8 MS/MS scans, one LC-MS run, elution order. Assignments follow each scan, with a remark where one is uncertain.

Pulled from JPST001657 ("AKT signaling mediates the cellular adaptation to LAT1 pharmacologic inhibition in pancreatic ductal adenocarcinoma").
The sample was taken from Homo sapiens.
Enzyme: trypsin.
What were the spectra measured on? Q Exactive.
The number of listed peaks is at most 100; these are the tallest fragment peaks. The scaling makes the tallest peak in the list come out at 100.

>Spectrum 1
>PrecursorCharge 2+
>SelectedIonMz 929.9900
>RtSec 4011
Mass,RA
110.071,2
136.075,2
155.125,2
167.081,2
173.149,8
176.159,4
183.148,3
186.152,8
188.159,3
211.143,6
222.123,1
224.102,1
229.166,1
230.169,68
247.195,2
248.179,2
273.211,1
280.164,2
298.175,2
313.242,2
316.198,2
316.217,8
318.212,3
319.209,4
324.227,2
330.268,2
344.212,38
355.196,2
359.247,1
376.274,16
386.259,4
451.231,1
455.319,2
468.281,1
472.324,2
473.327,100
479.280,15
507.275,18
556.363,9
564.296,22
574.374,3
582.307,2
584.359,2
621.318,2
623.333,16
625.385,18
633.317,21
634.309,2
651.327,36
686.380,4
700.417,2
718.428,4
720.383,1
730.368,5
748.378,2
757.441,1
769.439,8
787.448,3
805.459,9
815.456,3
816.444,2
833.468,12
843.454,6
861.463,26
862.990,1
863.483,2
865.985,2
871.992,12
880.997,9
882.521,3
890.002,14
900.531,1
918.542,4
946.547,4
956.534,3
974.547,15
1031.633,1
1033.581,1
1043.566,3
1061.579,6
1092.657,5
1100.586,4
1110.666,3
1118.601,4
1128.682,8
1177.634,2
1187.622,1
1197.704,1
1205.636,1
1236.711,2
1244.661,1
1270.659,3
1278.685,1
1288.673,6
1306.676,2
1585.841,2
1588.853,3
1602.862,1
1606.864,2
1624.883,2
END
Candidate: (+229.16)-NYGSPLISGST(+79.97)PK(+229.16) - favoured, 70%; alternatively (+229.16)-NYGSPLISGS(+79.97)TPK(+229.16) - outside chance, 15%; alternatively (+229.16)-NYGS(+79.97)PLISGSTPK(+229.16) - outside chance, 5%; alternatively (+229.16)-NYGSPLIS(+79.97)GSTPK(+229.16) - outside chance, 5%
Protein match: Mediator of RNA polymerase II transcription subunit 1 (MED1, Q15648)
Peak assignments, taking the likeliest candidate:
y1+: 376.274
y2+: 473.327
b1+: 344.212
b2+: 507.275
b3+: 564.296
b4+: 651.327
b5+: 748.378
b6+: 861.463
b7+: 974.547
b8+: 1061.579
b9+: 1118.601
b10+: 1205.636
y1-NH3+: 359.247
y2-H2O+: 455.319
y3-H3PO4+: 556.363
y5-H3PO4+: 700.417
y6-H3PO4+: 787.448
y7-H3PO4+: 900.531
y9-H3PO4+: 1110.666
y10-H3PO4+: 1197.704
b4-H2O+: 633.317
b5-H2O+: 730.368
b6-H2O+: 843.454
b7-H2O+: 956.534
b8-H2O+: 1043.566
b9-H2O+: 1100.586
b10-H2O+: 1187.622
b11-H3PO4+: 1288.673
a1+: 316.217
a2+: 479.280
a4+: 623.333
a5+: 720.383
a6+: 833.468
a7+: 946.547
a8+: 1033.581
a10+: 1177.634
prec-H3PO4++: 880.997
int. PL-CO: 183.148
int. PL: 211.143
int. SPL-H2O: 280.164
int. SPL: 298.175
int. PLI: 324.227
int. GSPL: 355.196
int. PLISG: 468.281
Imm-Y: 136.075
cleaved tag: 230.169

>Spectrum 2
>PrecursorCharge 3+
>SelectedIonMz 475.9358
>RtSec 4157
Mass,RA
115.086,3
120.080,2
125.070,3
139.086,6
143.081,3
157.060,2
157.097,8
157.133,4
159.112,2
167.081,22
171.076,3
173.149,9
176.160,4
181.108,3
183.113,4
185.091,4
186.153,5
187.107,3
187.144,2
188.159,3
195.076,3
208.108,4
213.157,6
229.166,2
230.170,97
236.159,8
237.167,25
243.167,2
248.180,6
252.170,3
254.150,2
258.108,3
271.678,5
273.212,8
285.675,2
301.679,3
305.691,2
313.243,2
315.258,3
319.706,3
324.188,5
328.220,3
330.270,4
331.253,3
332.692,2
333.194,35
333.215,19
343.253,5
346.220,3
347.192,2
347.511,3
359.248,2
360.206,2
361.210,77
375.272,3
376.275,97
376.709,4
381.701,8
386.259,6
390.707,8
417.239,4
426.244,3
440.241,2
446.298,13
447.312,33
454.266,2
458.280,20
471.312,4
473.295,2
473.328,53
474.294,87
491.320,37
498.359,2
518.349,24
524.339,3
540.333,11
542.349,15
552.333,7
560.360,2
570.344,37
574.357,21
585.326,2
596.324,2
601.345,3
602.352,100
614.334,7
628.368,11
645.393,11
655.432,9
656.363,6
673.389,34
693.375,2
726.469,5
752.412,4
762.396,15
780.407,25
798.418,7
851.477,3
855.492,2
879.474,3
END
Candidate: (+229.16)-MLQAIS(+79.97)PK(+229.16) - favoured, 75%; alternatively (+229.16)-MLQALS(+79.97)PK(+229.16) - outside chance, 20%
Peak assignments, taking the likeliest candidate:
y1+: 376.275
y2+: 473.328
y2++: 237.167
b1+: 361.210
b2+: 474.294
b3+: 602.352
b4+: 673.389
y1-NH3+: 359.248
y3-H3PO4+: 542.349
y3-H3PO4++: 271.678
y4-H3PO4+: 655.432
y4-H3PO4++: 328.220
y5-H3PO4+: 726.469
b3-NH3+: 585.326
b4-NH3+: 656.363
b6-H3PO4+: 855.492
a1+: 333.215
a2+: 446.298
a3+: 574.357
a4+: 645.393
cleaved tag: 230.170

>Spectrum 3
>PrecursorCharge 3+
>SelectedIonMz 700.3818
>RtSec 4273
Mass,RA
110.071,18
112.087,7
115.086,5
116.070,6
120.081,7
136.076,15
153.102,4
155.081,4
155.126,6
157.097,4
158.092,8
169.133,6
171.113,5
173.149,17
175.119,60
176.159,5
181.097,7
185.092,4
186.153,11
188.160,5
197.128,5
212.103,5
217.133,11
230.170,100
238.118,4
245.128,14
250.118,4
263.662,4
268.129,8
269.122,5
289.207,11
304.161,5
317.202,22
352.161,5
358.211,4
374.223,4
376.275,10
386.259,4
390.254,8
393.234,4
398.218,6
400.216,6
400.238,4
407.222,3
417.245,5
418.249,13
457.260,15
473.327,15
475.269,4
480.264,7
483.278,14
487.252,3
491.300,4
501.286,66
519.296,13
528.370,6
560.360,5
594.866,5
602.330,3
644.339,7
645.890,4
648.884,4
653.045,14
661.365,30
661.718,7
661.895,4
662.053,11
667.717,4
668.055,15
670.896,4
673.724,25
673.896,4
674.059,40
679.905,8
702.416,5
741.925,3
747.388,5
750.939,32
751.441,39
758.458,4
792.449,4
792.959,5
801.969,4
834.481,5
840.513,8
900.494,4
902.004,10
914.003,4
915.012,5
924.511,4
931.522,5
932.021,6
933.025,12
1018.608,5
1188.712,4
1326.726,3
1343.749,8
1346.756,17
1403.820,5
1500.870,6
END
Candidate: (+229.16)-STT(+79.97)PGGTGIK(+229.16)PFLER - secure, 98%
Calculated mass: 2098.1230 Da
Precursor error: +0.3 ppm
Protein match: Anillin (ANLN, Q9NQW6)
Stretches of unproven order: G6-T7, G8-K10, P11-F12
Peak assignments:
y1+: 175.119
y2+: 304.161
y3+: 417.245
y5+: 661.365
y8++: 594.866
y10++: 673.896
y11+: 1403.820
y11++: 702.416
y12+: 1500.870
y12++: 750.939
b1+: 317.202
b2+: 418.249
y1-NH3+: 158.092
y3-NH3+: 400.216
y5-NH3+: 644.339
y13-H3PO4++: 792.449
b2-H2O+: 400.238
b3-H3PO4+: 501.286
b10-H3PO4++: 670.896
b12-H3PO4++: 792.959
a1+: 289.207
a2+: 390.254
prec-H3PO4+++: 667.717
int. PGG: 212.103
int. PFL: 358.211
int. PFLE: 487.252
int. GIK(+229.16): 528.370
Imm-R-NH3: 112.087
Imm-F: 120.081
cleaved tag: 230.170
y12++ M+1: 751.441

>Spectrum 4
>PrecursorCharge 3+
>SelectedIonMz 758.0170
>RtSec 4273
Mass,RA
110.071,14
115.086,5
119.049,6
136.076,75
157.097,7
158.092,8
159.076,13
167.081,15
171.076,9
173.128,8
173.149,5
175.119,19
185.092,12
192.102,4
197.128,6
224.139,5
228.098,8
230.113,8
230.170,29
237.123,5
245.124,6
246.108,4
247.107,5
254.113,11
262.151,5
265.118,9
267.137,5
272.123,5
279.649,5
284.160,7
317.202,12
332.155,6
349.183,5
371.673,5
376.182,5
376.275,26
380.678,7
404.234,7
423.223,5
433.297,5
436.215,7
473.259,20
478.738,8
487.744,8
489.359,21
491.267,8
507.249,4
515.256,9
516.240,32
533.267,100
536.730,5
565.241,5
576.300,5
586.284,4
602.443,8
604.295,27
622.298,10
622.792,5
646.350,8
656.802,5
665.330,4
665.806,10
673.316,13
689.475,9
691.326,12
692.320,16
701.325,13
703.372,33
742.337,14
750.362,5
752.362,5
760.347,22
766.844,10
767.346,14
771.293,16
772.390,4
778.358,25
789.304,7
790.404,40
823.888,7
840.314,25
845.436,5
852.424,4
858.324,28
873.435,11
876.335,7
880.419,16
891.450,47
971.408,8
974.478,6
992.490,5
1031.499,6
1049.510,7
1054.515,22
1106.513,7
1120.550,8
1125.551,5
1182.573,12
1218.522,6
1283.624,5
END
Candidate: (+229.16)-SSS(+79.97)MSSLTGAYTSGIPSSSR - favoured, 65%; alternatively (+229.16)-SSSMS(+79.97)SLTGAYTSGIPSSSR - outside chance, 30%
Protein match: Nuclear envelope pore membrane protein POM 121C (POM121C, A8CG34)
Peak assignments, taking the likeliest candidate:
y1+: 175.119
y2+: 262.151
y3+: 349.183
y4+: 436.215
y5+: 533.267
y5++: 267.137
y6+: 646.350
y7+: 703.372
y8+: 790.404
y9+: 891.450
y10+: 1054.515
y11+: 1125.551
y12+: 1182.573
y13+: 1283.624
b1+: 317.202
b2+: 404.234
b5+: 789.304
b6+: 876.335
b10+: 1218.522
y1-NH3+: 158.092
y2-NH3+: 245.124
y3-NH3+: 332.155
y5-H2O+: 515.256
y5-NH3+: 516.240
y8-H2O+: 772.390
y9-H2O+: 873.435
b3-H3PO4+: 473.259
b4-H3PO4+: 604.295
b5-H3PO4+: 691.326
b5-H2O+: 771.293
b6-H3PO4+: 778.358
b6-H2O+: 858.324
b7-H2O+: 971.408
b8-H3PO4+: 992.490
b9-H3PO4+: 1049.510
b10-H3PO4+: 1120.550
int. PS-CO: 157.097
int. TG: 159.076
int. PS-H2O: 167.081
int. PS: 185.092
int. TSG-H2O: 228.098
int. TGA: 230.113
int. YT-CO: 237.123
int. TSG: 246.108
int. YT-H2O: 247.107
int. PSS-H2O: 254.113
int. YT: 265.118
int. PSS: 272.123
Imm-Y: 136.076
cleaved tag: 230.170

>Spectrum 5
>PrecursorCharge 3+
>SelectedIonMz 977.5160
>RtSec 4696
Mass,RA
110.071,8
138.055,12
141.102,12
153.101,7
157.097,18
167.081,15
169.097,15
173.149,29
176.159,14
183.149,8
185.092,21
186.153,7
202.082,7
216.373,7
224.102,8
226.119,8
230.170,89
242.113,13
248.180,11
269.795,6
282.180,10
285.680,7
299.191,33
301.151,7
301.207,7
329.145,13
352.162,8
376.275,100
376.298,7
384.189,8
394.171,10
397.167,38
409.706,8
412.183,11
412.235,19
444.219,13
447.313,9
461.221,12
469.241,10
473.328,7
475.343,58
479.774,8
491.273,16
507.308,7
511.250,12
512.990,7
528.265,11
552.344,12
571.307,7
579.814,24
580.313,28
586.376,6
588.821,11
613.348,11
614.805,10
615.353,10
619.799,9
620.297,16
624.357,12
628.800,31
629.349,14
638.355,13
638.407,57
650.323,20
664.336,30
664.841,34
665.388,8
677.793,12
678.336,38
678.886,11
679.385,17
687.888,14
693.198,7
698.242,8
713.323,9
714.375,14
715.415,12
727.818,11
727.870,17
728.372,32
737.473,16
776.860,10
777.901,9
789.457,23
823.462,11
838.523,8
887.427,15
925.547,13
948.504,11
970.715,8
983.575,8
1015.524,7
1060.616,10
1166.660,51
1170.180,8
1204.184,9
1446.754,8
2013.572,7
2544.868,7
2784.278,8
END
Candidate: (+229.16)-S(+79.97)PRPAS(+79.97)PASNVVVLPSGSTVYVK(+229.16) - secure, 99%
Calculated mass: 2929.5121 Da
Precursor error: +4.8 ppm
Protein match: BRCA2-interacting transcriptional repressor EMSY (EMSY, Q7Z589)
Stretches of unproven order: P2-R3, P4-A5, S6-N10, V13-L14, P15-G17
Peak assignments:
y1+: 376.275
y2+: 475.343
y3+: 638.407
y4+: 737.473
y5+: 838.523
y6+: 925.547
y9+: 1166.660
b1+: 397.167
b3+: 650.323
b5++: 409.706
b10++: 677.793
b12++: 776.860
b3-H3PO4+: 552.344
b6-H3PO4+: 887.427
b6-H3PO4++: 444.219
b8-H3PO4++: 528.265
b10-H3PO4++: 628.800
b11-H3PO4++: 678.336
b12-H3PO4++: 727.870
int. PSG-H2O: 224.102
int. PSG: 242.113
int. SNV: 301.151
int. PSGS: 329.145
int. PASNV: 469.241
cleaved tag: 230.170

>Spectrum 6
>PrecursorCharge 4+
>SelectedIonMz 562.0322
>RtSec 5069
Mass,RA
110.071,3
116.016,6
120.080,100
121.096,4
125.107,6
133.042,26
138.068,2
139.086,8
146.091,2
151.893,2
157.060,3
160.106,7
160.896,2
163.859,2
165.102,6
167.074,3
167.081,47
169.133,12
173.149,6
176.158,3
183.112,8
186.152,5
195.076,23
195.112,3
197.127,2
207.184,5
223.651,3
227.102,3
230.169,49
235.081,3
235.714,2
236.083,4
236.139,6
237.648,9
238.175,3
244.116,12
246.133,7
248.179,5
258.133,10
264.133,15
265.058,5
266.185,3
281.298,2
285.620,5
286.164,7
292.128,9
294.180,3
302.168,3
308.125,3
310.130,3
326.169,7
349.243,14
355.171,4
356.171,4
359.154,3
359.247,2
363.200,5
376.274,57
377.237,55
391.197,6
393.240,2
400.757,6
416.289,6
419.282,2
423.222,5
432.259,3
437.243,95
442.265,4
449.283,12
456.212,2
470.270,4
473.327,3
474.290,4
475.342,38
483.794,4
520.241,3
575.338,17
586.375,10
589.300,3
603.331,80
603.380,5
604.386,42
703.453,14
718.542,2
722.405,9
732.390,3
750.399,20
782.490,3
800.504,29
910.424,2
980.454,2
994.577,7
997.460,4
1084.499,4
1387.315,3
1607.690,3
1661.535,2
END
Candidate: (+229.16)-FPEFC(+57.02)SSPS(+79.97)PPVEVK(+229.16) - probable, 95%
Calculated mass: 2244.0944 Da
Precursor error: +2.4 ppm
Protein match: Integrator complex subunit 3 (INTS3, Q68E01)
Stretches of unproven order: P8-S9
Peak assignments:
y1+: 376.274
y2+: 475.342
y2++: 238.175
y3+: 604.386
y4+: 703.453
y5+: 800.504
y5++: 400.757
y6++: 449.283
b1+: 377.237
b2+: 474.290
b3+: 603.331
b4+: 750.399
b5+: 910.424
b6+: 997.460
b7+: 1084.499
y1-NH3+: 359.247
y3-H2O+: 586.375
y3-NH3++: 294.180
y5-H2O+: 782.490
y7-H3PO4++: 483.794
b4-H2O+: 732.390
a1+: 349.243
a3+: 575.338
a4+: 722.405
int. PV-CO: 169.133
int. PP: 195.112
int. PV: 197.127
int. PE: 227.102
int. PS(+79.97): 265.058
int. PVE: 326.169
int. PPVE: 423.222
Imm-F: 120.080
Imm-C(cam): 133.042
cleaved tag: 230.169

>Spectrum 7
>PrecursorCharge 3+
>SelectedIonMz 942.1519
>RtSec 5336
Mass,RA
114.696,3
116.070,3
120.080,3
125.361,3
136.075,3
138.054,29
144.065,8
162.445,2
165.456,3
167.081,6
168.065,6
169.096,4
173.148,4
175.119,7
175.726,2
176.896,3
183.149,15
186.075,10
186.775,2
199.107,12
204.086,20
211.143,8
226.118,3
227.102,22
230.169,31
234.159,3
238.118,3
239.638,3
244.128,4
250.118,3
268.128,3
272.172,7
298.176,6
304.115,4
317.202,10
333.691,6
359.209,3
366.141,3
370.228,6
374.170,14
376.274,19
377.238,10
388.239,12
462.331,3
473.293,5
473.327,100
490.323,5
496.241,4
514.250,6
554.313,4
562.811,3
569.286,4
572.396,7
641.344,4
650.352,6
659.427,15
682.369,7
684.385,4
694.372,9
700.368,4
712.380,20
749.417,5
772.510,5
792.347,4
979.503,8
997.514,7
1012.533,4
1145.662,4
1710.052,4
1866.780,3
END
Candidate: (+229.16)-SAPS(+79.97)SAPSTPLSTDAPEFLSVPK(+229.16) - favoured, 75%; alternatively (+229.16)-SAPSS(+79.97)APSTPLSTDAPEFLSVPK(+229.16) - outside chance, 20%
Protein match: Cytoplasmic phosphatidylinositol transfer protein 1 (PITPNC1, Q9UKF7)
Peak assignments, taking the likeliest candidate:
y1+: 376.274
y2+: 473.327
y3+: 572.396
y4+: 659.427
y5+: 772.510
b1+: 317.202
b2+: 388.239
b2-H2O+: 370.228
b4-H3PO4+: 554.313
b5-H3PO4+: 641.344
b6-H3PO4+: 712.380
b6-H2O+: 792.347
b9-H3PO4+: 997.514
int. PLS: 298.176
int. STD: 304.115
int. PEF: 374.170
int. PLSTD: 514.250
Imm-F: 120.080
cleaved tag: 230.169

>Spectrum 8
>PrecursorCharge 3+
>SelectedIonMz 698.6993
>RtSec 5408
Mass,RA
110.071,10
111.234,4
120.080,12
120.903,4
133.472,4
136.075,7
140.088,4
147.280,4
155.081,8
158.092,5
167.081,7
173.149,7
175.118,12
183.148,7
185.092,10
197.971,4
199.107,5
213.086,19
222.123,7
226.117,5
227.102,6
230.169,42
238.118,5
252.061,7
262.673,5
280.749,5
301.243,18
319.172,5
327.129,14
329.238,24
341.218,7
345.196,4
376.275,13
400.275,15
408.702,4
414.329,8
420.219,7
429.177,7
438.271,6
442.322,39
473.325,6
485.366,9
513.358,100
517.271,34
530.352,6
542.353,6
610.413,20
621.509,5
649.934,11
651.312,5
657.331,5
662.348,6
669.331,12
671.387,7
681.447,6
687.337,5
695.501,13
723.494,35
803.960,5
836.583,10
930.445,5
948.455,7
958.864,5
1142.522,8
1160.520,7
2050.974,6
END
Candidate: (+229.16)-VLAPILPDNFST(+79.97)PTGSR - favoured, 75%; alternatively (+229.16)-VLAPILPDNFS(+79.97)TPTGSR - outside chance, 20%
Protein match: Inner centromere protein (INCENP, Q9NQS7)
Peak assignments, taking the likeliest candidate:
y1+: 175.118
y3+: 319.172
y4+: 420.219
y5+: 517.271
b1+: 329.238
b2+: 442.322
b3+: 513.358
b4+: 610.413
b5+: 723.494
b6+: 836.583
y1-NH3+: 158.092
y7-H3PO4+: 687.337
y9-H3PO4+: 948.455
y11-H3PO4+: 1160.520
a1+: 301.243
a2+: 414.329
a3+: 485.366
a5+: 695.501
int. PD-CO: 185.092
int. PT: 199.107
int. PD: 213.086
int. PDN: 327.129
Imm-F: 120.080
cleaved tag: 230.169